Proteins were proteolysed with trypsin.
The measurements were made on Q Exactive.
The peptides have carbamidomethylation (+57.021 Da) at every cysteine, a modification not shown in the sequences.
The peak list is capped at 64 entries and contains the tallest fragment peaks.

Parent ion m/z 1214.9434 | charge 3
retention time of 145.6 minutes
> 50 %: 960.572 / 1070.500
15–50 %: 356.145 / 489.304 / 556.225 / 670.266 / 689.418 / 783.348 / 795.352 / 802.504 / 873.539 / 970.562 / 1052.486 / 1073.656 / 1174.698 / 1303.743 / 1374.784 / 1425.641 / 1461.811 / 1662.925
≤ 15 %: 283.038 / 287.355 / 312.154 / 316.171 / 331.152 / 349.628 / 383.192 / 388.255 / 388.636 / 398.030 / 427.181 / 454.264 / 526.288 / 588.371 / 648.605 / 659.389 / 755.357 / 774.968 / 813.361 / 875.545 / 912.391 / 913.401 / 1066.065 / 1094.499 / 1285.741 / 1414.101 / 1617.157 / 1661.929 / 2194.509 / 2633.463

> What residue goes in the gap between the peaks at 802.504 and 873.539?
That is a gap of 71.035, so it matches alanine (A) (residue mass 71.037).

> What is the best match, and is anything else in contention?
KEPVGEDESVPEEAENLESLSAETLSALTVTQIK
Estimated confidence: 0.99
Other candidates: -

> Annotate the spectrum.
b10+ 1070.500, y9+ 960.572, y4+ 489.304, y14+ 1461.811, y6+ 689.418, y8+ 873.539, b10-H2O+ 1052.486, y12+ 1303.743, y11+ 1174.698, y10+ 1073.656, y7+ 802.504, y13+ 1374.784, internal PEEAE 556.225, internal PEE 356.145, internal PEEAEN 670.266, b13+ 1425.641, y16+ 13C 1662.925, y3+ 388.255, b15++ 813.361, y5+ 588.371, b4+ 454.264, y12-H2O+ 1285.741, b7+ 755.357, y16+ 1661.929, internal EPVG 383.192, internal PEEA 427.181, b6-NH3++ 312.154

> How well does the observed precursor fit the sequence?
Compared with the calculated m/z (1214.9422), the error amounts to +1.0 ppm.

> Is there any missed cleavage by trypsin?
1, namely after K1.